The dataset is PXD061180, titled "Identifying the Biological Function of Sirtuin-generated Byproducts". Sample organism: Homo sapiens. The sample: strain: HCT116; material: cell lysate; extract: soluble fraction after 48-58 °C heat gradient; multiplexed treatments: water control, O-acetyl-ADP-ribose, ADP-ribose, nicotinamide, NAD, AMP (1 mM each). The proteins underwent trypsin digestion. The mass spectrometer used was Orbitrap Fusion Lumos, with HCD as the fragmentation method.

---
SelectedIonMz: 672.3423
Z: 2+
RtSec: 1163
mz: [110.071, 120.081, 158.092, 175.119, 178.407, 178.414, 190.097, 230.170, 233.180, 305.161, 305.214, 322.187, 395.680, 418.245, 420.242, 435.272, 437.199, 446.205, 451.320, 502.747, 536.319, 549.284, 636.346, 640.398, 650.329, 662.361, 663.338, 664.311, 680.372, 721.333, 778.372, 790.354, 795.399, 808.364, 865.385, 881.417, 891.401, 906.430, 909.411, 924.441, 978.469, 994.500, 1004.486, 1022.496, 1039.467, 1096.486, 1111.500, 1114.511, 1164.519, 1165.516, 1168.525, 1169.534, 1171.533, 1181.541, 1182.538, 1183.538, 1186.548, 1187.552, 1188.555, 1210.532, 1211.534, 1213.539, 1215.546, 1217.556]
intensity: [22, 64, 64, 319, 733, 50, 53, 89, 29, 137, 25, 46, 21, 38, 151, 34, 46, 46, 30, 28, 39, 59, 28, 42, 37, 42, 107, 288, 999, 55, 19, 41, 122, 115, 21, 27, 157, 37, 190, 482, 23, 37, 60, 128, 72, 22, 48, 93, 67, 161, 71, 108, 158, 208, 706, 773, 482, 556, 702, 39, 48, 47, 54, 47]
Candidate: [+304.2071]-DEDGSTLFR
Conf.: secure
Mods: a TMTpro tag on the N-terminus; Matched intensity: 40%; Bond coverage: 8 of 8; Protein: 182 kDa tankyrase-1-binding protein (TNKS1BP1, Q9C0C2); Species: Homo sapiens; Precursor neutral mass: 1342.670 Da; Order not fixed by the main ion series: none
Ions assigned: immonium F 120.081, y1-NH3 158.092, y1 175.119, y2-NH3 305.161, tag ion 305.214, y2 322.187, y3-NH3 418.245, b1 420.242, y3 435.272, y4 536.319, b2 549.284, y6-H2O 662.361, precursor-H2O(2+) 663.338, b3 664.311, y6 680.372, b4 721.333, y7-NH3 778.372, b5-H2O 790.354, y7 795.399, b5 808.364, a6 881.417, b6-H2O 891.401, y8-H2O 906.430, b6 909.411, y8 924.441, a7 994.500, b7-H2O 1004.486, b7 1022.496